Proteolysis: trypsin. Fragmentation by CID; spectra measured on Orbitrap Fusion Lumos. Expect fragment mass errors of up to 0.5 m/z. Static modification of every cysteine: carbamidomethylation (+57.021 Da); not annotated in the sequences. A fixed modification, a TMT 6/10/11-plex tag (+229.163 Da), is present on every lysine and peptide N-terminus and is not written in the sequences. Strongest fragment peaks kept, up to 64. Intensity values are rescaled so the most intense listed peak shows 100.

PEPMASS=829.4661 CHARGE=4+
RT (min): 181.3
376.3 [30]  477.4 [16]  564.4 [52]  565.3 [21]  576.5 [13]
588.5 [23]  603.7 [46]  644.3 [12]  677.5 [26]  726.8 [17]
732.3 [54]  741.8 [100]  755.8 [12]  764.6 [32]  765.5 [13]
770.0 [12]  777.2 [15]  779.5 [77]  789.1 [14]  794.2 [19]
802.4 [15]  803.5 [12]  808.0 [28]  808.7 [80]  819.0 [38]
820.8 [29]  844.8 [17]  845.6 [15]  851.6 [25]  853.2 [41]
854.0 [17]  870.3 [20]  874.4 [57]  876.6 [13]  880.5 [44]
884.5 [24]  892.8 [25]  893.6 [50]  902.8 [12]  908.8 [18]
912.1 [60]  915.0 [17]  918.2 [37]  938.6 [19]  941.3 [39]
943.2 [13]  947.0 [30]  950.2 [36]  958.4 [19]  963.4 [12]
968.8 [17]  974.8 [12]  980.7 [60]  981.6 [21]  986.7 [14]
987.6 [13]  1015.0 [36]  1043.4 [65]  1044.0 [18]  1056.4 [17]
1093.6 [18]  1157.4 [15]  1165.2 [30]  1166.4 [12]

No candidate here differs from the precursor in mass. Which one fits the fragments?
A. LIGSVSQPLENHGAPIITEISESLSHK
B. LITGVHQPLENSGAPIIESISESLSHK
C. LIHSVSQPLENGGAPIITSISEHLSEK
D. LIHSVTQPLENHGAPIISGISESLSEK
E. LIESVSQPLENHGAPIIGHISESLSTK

E
Count the b and y ions that match: 6 for A, 6 for B, 6 for C, 10 for D and 25 for E.

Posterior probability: 99%
Fragment assignments:
mz,ion
376.3,y1
477.4,y2
564.4,y3
565.3,y3 M+1
677.5,y4
741.8,b19+++
764.6,y5
765.5,y5 M+1
779.5,b20+++
789.1,b12++
853.2,b14++
870.3,y15++
876.6,y6-NH3
880.5,b23+++
893.6,y6
918.2,b24+++
938.6,y16++
947.0,b25+++
958.4,b16++
980.7,y7
981.6,y7 M+1
986.7,b7 or y17-H2O++
1015.0,b17++
1043.4,b18++
1093.6,y8
1165.2,y20++